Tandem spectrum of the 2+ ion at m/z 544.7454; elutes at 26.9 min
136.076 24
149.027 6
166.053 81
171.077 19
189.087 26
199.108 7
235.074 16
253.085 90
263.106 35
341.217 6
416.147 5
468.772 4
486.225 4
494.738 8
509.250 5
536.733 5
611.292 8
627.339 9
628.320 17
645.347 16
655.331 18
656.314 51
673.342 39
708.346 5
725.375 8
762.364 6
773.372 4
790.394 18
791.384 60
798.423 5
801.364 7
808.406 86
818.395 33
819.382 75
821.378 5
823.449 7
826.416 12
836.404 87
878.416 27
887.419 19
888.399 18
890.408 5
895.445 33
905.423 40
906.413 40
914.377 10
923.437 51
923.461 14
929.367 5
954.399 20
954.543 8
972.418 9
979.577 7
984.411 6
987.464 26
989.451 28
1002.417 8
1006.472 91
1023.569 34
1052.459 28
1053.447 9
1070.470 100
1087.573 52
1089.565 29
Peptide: QPRGSFYSM[+15.9949]
Certainty: good
Modifications: oxidation on M9
Molecular formula: C47H69N13O15S
Mass error: +0.5 ppm
Measured neutral mass: 1087.476 Da
Peak labels:
136.08,imm Y
166.05,y1
189.09,y2-CH4SO
235.07,y2-H2O
253.09,y2
416.15,y3
509.25,b5-NH3
645.35,a6
655.33,b6-H2O
656.31,b6-NH3
673.34,b6
708.35,int PRGSFY
808.41,a7
818.40,b7-H2O
819.38,b7-NH3
836.40,b7
895.45,a8
905.42,b8-H2O
906.41,b8-NH3
923.44,b8

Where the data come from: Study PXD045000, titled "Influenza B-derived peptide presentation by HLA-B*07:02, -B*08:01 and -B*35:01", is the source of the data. Taxonomy: Homo sapiens. Experimental condition: strain: C1R.B*07:02; material: B-lymphoblastoid cells; genotype: transfected with HLA-B*07:02; treatment: uninfected; extract: HLA class I peptides immunopurified with W6/32 antibody; fraction: pool 5. Data were acquired on peptides that had not been treated with a protease. The measurements were made on Q Exactive.